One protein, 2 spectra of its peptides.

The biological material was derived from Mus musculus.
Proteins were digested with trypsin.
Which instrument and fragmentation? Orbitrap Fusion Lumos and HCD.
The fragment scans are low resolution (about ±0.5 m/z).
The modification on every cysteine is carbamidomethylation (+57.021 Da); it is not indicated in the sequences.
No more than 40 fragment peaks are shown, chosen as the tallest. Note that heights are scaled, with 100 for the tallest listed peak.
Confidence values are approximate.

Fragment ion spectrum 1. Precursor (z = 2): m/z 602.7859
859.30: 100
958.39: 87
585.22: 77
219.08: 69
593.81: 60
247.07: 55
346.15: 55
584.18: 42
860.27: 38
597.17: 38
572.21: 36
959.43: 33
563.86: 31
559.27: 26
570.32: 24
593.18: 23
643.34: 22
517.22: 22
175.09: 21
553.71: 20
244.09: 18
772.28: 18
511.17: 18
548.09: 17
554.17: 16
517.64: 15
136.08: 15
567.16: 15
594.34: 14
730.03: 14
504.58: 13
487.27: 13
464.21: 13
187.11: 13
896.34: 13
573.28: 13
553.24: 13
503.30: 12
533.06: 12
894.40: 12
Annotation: 175.09: y1, 219.08: a2, 247.07: b2, 346.15: b3, 554.17: y5-H2O, 572.21: y5, 573.28: y5 iso1, 593.81: p-H2O²⁺, 643.34: y6, 772.28: y7, 859.30: y8, 860.27: y8 iso1, 958.39: y9, 959.43: y9 iso1
Interpretation: M[Oxidation]VVSEAPDGQR, confident

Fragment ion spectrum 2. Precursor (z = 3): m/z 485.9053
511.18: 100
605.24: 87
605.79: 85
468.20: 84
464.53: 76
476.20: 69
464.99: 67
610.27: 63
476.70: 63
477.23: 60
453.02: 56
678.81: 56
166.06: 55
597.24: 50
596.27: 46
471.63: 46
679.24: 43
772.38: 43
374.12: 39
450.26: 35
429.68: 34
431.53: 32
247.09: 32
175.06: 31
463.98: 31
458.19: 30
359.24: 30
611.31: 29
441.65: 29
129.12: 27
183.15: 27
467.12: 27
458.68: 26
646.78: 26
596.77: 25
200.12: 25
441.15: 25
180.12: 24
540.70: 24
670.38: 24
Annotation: 175.06: y1, 247.09: b2, 374.12: y3, 453.02: y11³⁺, 476.20: y8²⁺, 511.18: y4, 540.70: y9²⁺, 605.24: y10²⁺, 610.27: y5, 611.31: y5 iso1, 678.81: y11²⁺
Interpretation: VM[Oxidation]EENNIVHQAR, confident

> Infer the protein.
Oxysterol-binding protein (Osbpl7, A2A716).

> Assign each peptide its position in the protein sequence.
MVVSEAPDGQR (335-345), VMEENNIVHQAR (788-799).

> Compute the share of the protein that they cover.
Of the 837 residues in the protein, the peptides cover 23, or 3%.